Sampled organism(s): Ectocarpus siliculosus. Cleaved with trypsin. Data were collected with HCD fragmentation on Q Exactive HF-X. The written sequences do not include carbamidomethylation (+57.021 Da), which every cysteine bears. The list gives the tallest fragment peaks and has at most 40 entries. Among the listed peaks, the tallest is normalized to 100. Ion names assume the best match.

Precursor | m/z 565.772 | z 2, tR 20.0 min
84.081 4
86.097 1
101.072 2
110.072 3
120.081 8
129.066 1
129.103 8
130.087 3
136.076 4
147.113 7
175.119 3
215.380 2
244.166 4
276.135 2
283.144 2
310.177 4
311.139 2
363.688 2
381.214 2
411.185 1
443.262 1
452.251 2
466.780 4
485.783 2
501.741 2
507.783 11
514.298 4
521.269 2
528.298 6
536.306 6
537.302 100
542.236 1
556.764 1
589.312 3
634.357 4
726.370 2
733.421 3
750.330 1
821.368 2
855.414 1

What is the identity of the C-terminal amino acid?
The residue is lysine (K).

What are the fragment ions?
120.081 [immonium F], 129.103 [y1-H2O], 147.113 [y1], 136.076 [immonium Y], 310.177 [y2], 84.081 [immonium K-NH3], 130.087 [y1-NH3], 589.312 [y5], 110.072 [immonium H], 726.370 [y6], 821.368 [b8], 501.741 [y8²⁺], 381.214 [y3], 101.072 [a2], 276.135 [b3], 452.251 [y4], 363.688 [y6²⁺], 556.764 [precursor-H2O²⁺], 129.066 [b2], 542.236 [b5], 750.330 [b7], 855.414 [y7], 411.185 [b8²⁺]

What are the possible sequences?
GAFEHHAAYK
Match probability: 99%

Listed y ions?
y1, y2, y3, y4, y5, y6, y7 and y8.